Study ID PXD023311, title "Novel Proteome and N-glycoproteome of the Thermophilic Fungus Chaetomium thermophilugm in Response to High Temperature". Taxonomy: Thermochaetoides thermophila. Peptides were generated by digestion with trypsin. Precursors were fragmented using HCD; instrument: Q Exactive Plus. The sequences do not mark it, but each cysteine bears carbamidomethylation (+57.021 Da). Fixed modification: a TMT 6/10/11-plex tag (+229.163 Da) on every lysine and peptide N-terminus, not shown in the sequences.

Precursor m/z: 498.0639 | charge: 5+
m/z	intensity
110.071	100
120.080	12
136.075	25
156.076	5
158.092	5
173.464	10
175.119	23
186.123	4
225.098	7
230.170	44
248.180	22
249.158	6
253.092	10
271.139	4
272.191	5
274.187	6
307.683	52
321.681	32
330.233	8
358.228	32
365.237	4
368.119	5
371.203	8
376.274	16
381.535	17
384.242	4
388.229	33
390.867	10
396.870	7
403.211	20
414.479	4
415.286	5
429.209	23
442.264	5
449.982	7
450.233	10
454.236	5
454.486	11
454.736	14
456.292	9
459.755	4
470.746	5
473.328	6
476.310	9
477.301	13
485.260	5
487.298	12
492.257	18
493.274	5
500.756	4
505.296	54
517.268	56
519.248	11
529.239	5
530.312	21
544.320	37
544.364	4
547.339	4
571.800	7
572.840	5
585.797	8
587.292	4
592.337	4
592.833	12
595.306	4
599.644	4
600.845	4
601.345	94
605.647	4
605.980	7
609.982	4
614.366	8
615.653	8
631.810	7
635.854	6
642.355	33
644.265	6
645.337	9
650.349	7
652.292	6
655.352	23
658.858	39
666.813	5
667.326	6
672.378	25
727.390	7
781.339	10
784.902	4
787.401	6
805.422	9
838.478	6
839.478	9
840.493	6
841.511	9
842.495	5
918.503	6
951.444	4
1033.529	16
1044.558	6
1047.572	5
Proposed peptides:
#1 QFHYIDHN(deam)GKDQGVNVR	99%
PTMs: deamidation on N8; Calculated monoisotopic mass: 2485.2868 Da; Precursor mass error: -1.5 ppm; Matched intensity: 70%; Backbone bonds with an ion: 16 of 16; Species: Chaetomium thermophilum; Observed mass: 2485.283 Da; Stretches of unproven order: none
Ion assignments: y1 at 175.119, y2 at 274.187, y3 at 388.229, y4 at 487.298, y5 at 544.320, y6 at 672.378, y7 at 787.401, y8^2+ at 572.840, y9^2+ at 601.345, y10^2+ at 658.858, y11^2+ at 727.390, y11^3+ at 485.260, y12^2+ at 784.902, y14^3+ at 615.653, b1 at 358.228, b2 at 505.296, b3 at 642.355, b3^2+ at 321.681, b4 at 805.422, b4^2+ at 403.211, b5 at 918.503, b5^2+ at 459.755, b6 at 1033.529, b6^2+ at 517.268, b7^2+ at 585.797, b7^3+ at 390.867, b8^3+ at 429.209, b11^3+ at 605.647, y1-NH3 at 158.092, y3-NH3 at 371.203, y6-NH3 at 655.352, y9-H2O^2+ at 592.337, y9-NH3^2+ at 592.833, y10-NH3^2+ at 650.349, a1 at 330.233, a2 at 477.301, a3 at 614.366, internal DH-CO at 225.098, internal DH at 253.092, internal GVN at 271.139, internal DHN(deam) at 368.119, internal GK at 415.286, internal HYID at 529.239, internal N(deam)GK at 530.312, internal N(deam)GKD at 645.337, imm(H) at 110.071, imm(F) at 120.080, imm(Y) at 136.075, intact tag at 230.170, b11^3+ M+1 at 605.980